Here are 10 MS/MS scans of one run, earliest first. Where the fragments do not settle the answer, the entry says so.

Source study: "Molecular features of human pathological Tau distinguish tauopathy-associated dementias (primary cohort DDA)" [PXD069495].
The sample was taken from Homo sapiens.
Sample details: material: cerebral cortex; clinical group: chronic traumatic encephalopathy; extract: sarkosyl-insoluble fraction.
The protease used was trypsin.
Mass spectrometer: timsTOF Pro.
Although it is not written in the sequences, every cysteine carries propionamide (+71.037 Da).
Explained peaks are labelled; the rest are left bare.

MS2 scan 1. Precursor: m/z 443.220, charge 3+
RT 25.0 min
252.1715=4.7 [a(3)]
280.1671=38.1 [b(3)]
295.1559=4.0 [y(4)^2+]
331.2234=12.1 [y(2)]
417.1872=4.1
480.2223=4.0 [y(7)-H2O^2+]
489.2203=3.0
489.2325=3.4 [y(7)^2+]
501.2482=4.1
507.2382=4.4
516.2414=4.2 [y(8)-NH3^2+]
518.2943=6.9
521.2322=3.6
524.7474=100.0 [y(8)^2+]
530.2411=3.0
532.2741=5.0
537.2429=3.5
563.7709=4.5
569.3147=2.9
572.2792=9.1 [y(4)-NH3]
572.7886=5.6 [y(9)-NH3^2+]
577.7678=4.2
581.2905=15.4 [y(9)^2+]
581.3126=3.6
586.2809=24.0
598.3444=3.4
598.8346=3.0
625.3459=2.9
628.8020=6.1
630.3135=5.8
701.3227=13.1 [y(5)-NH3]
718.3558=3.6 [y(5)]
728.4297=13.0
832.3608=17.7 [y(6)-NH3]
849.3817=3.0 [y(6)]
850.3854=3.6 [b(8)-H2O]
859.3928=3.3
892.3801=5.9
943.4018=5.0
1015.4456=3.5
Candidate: S[-18.0106]PLAQMEEERR
Assignment confidence: 0.90
Formula: C54H90N18O19S
Neutral mass: 1326.638 Da

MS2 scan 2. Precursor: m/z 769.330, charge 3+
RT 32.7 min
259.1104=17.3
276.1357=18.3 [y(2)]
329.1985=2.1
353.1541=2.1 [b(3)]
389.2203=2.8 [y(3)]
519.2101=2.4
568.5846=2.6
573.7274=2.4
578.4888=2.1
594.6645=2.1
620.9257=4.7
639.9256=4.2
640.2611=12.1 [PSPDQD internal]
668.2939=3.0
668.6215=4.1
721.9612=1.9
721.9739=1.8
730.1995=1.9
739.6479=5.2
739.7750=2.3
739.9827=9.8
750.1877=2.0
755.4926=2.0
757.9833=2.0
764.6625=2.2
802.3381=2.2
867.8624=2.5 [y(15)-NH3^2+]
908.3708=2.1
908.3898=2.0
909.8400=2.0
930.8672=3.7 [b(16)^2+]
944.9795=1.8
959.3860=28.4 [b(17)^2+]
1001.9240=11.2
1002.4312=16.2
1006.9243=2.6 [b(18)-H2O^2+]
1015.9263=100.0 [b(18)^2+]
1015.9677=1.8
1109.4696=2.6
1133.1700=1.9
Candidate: SQHSN[+0.9840]HRPSPDQDDEEGIWA
Assignment confidence: 0.30
Other possibilities: SQHSNHRPSPDQ[+0.9840]DDEEGIWA - 0.10; SQHSNHR[+0.9840]PSPDQDDEEGIWA - 0.05
Localization is not certain.
Neutral mass: 2304.968 Da

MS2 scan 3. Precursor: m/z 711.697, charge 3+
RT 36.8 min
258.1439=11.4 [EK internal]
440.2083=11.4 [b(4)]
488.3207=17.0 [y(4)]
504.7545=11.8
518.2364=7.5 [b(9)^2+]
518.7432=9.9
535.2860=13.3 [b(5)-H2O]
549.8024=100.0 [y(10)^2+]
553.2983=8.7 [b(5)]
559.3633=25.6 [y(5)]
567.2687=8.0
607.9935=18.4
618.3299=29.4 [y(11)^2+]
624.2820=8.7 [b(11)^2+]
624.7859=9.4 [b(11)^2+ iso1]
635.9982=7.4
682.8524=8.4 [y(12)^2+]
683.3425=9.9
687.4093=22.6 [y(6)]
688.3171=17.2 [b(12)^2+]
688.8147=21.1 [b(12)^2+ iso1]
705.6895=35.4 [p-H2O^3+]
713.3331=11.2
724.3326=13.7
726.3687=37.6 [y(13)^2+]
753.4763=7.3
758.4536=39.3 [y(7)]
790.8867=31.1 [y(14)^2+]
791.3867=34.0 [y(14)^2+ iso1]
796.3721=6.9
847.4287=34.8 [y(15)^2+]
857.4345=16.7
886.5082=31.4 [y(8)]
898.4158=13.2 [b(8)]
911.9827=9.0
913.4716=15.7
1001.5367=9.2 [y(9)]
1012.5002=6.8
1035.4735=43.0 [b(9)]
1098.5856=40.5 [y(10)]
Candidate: [-18.0106]-EAEKLESEHPDQAQAILSR
Assignment confidence: 0.70
Neutral mass: 2132.069 Da

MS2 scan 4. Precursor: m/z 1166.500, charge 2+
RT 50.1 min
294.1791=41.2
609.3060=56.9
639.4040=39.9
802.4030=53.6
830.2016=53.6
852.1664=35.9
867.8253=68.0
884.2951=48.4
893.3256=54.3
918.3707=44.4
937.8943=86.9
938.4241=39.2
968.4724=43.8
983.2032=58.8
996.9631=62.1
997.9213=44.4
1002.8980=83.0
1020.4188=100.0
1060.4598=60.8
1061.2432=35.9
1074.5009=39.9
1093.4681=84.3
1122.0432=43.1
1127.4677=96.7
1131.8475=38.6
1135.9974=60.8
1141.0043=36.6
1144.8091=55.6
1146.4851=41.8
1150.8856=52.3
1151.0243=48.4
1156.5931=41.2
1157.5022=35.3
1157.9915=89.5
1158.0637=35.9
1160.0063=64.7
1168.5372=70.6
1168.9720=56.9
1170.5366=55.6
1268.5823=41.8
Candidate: none found
Neutral mass: 2330.985 Da

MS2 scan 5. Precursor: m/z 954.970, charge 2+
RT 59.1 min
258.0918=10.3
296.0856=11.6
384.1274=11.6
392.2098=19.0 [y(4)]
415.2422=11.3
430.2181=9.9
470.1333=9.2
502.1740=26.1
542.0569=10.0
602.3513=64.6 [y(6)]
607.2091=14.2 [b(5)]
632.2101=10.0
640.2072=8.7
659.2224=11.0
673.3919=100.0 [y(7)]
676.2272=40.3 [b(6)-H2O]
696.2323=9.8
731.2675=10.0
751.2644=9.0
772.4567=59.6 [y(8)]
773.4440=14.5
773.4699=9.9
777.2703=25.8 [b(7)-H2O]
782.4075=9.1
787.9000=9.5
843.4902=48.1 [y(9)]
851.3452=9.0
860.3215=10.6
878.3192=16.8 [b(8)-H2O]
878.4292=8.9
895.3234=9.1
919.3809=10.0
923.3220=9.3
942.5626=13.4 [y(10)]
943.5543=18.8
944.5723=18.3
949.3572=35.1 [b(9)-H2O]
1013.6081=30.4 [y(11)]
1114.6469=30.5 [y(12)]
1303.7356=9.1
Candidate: [+43.0058]-SSNCTSTTAVAVAPLSASK
Assignment confidence: 0.80
Neutral mass: 1907.925 Da

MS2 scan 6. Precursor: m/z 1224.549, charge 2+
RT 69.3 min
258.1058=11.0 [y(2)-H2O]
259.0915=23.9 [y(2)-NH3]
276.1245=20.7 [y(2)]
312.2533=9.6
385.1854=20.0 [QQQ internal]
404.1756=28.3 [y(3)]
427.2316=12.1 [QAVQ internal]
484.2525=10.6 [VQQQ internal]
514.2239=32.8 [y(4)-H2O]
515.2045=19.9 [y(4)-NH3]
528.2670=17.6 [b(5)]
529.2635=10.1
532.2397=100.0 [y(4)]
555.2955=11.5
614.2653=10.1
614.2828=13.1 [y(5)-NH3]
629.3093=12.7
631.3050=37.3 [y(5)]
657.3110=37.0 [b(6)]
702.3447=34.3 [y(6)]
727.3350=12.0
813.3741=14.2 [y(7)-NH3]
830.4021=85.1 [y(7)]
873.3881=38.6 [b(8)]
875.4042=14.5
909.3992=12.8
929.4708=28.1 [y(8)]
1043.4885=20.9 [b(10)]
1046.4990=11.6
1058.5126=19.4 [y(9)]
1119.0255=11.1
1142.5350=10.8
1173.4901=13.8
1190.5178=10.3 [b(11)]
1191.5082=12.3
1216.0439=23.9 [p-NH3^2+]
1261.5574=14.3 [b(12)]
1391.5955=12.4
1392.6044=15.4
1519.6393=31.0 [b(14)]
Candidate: VAEDLESEGLM[+15.9949]AEEVQAVQQQE
Assignment confidence: 0.99
Formula: C100H162N26O43S
Neutral mass: 2447.083 Da

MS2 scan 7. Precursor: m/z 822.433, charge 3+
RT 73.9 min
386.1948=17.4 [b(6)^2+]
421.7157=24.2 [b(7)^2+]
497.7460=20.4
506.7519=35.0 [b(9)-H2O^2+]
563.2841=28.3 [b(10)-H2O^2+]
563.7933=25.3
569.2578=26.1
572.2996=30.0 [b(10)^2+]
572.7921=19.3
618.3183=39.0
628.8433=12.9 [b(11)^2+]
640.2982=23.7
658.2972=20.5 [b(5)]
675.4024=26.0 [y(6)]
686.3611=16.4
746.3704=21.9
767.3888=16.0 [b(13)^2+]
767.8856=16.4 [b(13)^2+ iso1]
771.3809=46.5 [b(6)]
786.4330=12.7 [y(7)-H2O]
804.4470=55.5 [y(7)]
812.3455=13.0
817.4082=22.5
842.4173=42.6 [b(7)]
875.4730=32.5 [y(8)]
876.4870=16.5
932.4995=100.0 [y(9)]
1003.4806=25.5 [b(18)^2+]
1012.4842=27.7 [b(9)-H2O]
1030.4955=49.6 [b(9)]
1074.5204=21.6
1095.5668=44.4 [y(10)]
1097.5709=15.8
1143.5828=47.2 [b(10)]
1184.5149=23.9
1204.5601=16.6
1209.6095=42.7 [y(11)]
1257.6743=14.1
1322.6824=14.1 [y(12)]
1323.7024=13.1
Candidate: [+27.9949]-KNQMQIASTLLNYGAETNIVTK
Assignment confidence: 0.80
Neutral mass: 2464.277 Da

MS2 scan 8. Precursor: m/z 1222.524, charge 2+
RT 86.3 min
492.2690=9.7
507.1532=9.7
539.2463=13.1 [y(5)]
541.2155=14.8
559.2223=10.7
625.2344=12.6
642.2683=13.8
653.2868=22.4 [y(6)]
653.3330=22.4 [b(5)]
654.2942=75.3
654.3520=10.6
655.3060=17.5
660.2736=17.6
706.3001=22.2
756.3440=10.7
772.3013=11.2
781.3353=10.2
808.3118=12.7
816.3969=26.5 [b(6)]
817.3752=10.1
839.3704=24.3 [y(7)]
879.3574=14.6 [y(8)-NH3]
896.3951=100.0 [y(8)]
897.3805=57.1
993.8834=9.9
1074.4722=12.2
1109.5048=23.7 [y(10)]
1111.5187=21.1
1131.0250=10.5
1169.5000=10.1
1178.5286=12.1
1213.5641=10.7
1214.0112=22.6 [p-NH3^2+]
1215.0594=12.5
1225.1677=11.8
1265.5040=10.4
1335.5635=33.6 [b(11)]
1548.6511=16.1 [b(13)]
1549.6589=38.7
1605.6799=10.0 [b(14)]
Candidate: VYINYYDM[+15.9949]N[+0.9840]AANVGWNNSTFA
Assignment confidence: 0.75
Other possibilities: VYIN[+0.9840]YYDM[+15.9949]NAANVGWNNSTFA - 0.05
Localization is not certain.
Neutral mass: 2443.033 Da

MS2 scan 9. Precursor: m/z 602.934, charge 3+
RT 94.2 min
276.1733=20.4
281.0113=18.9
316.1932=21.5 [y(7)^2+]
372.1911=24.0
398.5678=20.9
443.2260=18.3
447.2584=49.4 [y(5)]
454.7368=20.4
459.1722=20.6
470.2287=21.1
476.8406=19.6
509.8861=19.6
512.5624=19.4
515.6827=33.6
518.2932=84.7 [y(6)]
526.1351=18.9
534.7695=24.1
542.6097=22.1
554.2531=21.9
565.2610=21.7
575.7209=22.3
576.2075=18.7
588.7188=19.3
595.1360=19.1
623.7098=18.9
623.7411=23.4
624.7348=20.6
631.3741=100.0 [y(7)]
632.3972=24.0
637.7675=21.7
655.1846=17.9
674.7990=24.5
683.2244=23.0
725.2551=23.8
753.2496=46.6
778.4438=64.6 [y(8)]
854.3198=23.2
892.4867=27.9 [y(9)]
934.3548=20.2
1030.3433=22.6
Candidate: DINQEVYNFLATAGAK and an iron(III) ion in place of three protons (+52.911 Da), position not fixed by the fragments
Assignment confidence: 0.40
Neutral mass: 1805.780 Da

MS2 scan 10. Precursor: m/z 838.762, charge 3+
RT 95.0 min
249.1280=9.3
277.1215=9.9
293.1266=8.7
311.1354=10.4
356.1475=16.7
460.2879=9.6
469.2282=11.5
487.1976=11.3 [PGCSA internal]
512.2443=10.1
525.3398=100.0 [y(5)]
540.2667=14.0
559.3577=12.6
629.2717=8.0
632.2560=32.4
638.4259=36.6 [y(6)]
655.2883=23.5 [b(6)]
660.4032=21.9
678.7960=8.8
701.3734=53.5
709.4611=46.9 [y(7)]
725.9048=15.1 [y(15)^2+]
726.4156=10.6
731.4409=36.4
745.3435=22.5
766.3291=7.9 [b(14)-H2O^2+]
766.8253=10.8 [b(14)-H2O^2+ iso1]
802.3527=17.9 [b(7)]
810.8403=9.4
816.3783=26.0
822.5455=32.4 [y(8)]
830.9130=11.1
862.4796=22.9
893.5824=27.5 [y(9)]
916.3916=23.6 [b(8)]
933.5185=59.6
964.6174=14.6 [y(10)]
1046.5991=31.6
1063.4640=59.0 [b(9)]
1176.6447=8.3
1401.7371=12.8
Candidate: HGPDTFFNFPGCSAAAIALPPIAK via the M+1 peak
Assignment confidence: 0.90
Formula: C117H173N29O31S
Neutral mass: 2513.264 Da (M+1 peak)